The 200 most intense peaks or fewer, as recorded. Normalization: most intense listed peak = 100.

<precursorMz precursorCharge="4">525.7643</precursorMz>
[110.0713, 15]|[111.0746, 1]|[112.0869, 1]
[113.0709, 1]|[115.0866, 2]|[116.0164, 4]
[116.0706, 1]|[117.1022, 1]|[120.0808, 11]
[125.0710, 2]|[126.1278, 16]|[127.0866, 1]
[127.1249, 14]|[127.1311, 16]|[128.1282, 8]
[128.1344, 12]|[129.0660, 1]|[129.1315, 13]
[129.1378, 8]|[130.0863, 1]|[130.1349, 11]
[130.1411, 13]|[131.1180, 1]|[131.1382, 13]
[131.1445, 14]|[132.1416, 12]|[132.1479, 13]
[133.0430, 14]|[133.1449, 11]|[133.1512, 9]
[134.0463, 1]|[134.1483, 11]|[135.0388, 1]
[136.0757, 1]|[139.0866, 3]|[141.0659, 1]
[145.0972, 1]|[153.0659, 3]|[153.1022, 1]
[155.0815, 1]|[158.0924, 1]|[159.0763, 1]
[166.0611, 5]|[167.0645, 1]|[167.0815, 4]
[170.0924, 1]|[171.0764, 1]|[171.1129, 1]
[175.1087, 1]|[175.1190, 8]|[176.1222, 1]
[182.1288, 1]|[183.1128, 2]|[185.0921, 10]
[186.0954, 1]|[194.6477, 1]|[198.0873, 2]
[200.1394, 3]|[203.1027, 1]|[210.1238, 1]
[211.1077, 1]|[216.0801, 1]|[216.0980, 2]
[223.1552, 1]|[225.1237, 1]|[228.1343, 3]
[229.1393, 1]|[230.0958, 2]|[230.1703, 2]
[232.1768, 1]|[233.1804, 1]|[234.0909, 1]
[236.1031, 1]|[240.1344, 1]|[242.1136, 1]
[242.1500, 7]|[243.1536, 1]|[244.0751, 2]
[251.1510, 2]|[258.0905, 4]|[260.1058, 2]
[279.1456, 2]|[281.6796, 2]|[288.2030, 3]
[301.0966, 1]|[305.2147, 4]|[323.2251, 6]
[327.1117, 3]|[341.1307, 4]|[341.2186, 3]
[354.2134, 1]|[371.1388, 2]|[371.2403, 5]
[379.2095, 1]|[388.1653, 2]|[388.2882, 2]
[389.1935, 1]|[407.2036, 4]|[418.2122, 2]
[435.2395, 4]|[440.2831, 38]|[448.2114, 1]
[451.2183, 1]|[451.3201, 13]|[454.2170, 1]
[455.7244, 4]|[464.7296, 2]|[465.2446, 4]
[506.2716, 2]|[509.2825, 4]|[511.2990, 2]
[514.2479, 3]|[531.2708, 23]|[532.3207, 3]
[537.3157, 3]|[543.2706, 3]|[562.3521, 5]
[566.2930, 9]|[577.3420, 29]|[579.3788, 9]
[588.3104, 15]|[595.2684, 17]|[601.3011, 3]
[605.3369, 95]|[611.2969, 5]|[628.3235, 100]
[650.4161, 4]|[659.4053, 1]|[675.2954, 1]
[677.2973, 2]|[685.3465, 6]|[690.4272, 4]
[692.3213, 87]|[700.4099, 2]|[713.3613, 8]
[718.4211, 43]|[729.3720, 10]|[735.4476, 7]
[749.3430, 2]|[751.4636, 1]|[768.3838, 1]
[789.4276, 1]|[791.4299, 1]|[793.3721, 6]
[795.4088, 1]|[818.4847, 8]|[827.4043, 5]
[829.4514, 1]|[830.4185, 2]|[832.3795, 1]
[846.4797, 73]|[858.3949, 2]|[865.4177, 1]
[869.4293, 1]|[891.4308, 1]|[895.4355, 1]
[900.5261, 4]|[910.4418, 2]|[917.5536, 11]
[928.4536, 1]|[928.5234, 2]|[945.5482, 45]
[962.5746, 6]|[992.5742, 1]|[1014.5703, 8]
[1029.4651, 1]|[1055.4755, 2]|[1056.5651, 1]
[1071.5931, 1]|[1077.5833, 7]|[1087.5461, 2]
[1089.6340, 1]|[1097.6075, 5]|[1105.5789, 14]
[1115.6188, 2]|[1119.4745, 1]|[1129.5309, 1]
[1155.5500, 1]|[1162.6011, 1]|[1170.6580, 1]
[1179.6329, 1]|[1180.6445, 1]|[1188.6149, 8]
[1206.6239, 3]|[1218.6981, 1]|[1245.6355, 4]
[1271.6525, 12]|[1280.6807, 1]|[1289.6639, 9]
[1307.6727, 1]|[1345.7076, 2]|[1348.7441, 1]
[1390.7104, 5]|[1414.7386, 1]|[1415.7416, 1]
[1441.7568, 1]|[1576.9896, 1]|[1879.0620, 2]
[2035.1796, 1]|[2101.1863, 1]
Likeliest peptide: (tmtpro)-YHIQVC(cam)TTTPC(cam)M(ox)LR, probability 99%
Mods: a TMTpro tag on the N-terminus, carbamidomethylation on C6, carbamidomethylation on C11 and oxidation on M12; Chemical formula: C83[13C]7H147N23[15N]2O26S3; Theoretical neutral mass: 2099.0287 Da; Precursor mass error: -0.3 ppm; Matched intensity: 76%; Cleavages seen: 12 of 13; Protein match: NADH dehydrogenase [ubiquinone] flavoprotein 2, mitochondrial (Ndufv2, P19234); Residues: 129-142; Species: Rattus norvegicus; Precursor neutral mass: 2099.028 Da; Order taken from the database: Y1-H2
Identified fragments: 628.3235 is y5-64, 605.3369 is b2, 692.3213 is y5, 846.4797 is b4, 945.5482 is b5, 718.4211 is b3, 440.2831 is a1, 577.3420 is a2, 531.2708 is y4-64, 595.2684 is y4, 126.1278 is tag reporter, 127.1311 is tag reporter, 110.0713 is imm. H, 133.0430 is imm. C(cam), 127.1249 is tag reporter, 131.1445 is tag reporter, 1105.5789 is b6, 131.1382 is tag reporter, 129.1315 is tag reporter, 132.1479 is tag reporter, 130.1411 is tag reporter, 132.1416 is tag reporter, 128.1344 is tag reporter, 130.1349 is tag reporter, 133.1449 is tag reporter, 134.1483 is tag reporter, 917.5536 is a5, 185.0921 is internal TT-18, 729.3720 is y6-64, 133.1512 is tag reporter, 1289.6639 is b8-18, 128.1282 is tag reporter, 1188.6149 is b7-18, 818.4847 is a4, 129.1378 is tag reporter, 175.1190 is y1, 242.1500 is internal IQ, 1077.5833 is a6, 793.3721 is y6, 371.2403 is y3-64, 1390.7104 is b9-18, 435.2395 is y3, 258.0905 is internal PC(cam), 690.4272 is a3, 305.2147 is intact tag, 288.2030 is y2, 1206.6239 is b7, 228.1343 is internal QV, 200.1394 is internal QV-28, 341.2186 is internal IQV, 230.0958 is internal PC(cam)-28, 260.1058 is internal VC(cam), 251.1510 is internal HI, 830.4185 is y7-64, 418.2122 is y3-17, 388.1653 is internal QVC(cam), 928.5234 is b5-17, 700.4099 is b3-18, 158.0924 is y1-17, 379.2095 is internal HIQ, 675.2954 is y5-17, 186.0954 is internal TT-18+i, 175.1087 is internal TT-28, 1307.6727 is b8, 243.1536 is internal IQ+i, 223.1552 is internal HI-28, 111.0746 is imm. H+i, 229.1393 is internal QV+i, 134.0463 is imm. C(cam)+i, 176.1222 is y1+i, 829.4514 is b4-17, 203.1027 is internal TT, 112.0869 is imm. R-17, 136.0757 is imm. Y

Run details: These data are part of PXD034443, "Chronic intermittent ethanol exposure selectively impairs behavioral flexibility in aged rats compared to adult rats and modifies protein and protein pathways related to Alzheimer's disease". Sample organism: Rattus norvegicus. Recorded for this sample: material: hippocampus; time: young adult (8 weeks old at start); tmt mix: ethanol gavage and water gavage rats; fraction: 9. The proteins had been digested by trypsin. Instrument: Q Exactive HF.